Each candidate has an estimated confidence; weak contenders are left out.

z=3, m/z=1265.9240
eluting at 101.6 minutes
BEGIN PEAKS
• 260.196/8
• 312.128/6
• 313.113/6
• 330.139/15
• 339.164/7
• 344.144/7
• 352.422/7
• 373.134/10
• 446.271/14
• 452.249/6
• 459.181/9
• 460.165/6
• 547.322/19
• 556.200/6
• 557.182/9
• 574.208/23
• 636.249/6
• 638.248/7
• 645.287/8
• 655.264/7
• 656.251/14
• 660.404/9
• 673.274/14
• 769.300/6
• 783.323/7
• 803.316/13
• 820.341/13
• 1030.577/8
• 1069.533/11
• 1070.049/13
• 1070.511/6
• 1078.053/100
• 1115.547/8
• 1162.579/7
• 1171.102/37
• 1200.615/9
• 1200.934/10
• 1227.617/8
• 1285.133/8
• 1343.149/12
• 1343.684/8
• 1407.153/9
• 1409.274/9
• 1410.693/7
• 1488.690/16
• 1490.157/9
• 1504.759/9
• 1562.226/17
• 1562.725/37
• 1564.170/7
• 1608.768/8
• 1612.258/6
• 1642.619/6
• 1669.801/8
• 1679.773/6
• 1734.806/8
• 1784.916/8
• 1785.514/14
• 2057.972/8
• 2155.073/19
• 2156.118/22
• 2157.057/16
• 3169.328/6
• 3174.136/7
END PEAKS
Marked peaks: 1078.05 -> y19++ | 1562.73 -> y26++ M+1 | 1171.10 -> y20++ | 574.21 -> b5+ | 2155.07 -> y19+ | 547.32 -> y4+ | 1562.23 -> y26++ | 1488.69 -> y25++ | 330.14 -> b3+ | 673.27 -> b6+ | 446.27 -> y3+ | 656.25 -> b6-NH3+ | 820.34 -> b7+ | 803.32 -> b7-NH3+ | 1069.53 -> y19-NH3++ | 373.13 -> int. QED | 459.18 -> b4+ | 557.18 -> b5-NH3+ | 660.40 -> y5+ | 1407.15 -> y24++ | 260.20 -> y2+ | 1285.13 -> y22++ | 1227.62 -> y21++ | 1030.58 -> y8+ | 1162.58 -> y20-NH3++ | 655.26 -> b6-H2O+ | 344.14 -> int. EDV | 312.13 -> b3-H2O+ | 313.11 -> b3-NH3+ | 460.17 -> int. SQED | 556.20 -> b5-H2O+
Rank 1: NSQEDVFYEDDIWPGENENGAEKVQEIITWLK
Confidence: very likely, 90%
Not ruled out: none close
Modifications: none; Calculated mass: 3794.7588 Da; Precursor mass error: -2.3 ppm; Bonds covered: 15 of 31; Protein match: 5'-3' exoribonuclease 1 (XRN1, Q8IZH2); Location: 1004-1035; Species: Homo sapiens

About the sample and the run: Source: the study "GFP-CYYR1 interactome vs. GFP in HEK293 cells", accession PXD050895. The material is from Homo sapiens. Sample conditions: strain: HEK293; material: cell lysate; extract: GFP-Trap affinity pull-down. Digest: trypsin. Acquisition: HCD on Q Exactive HF-X.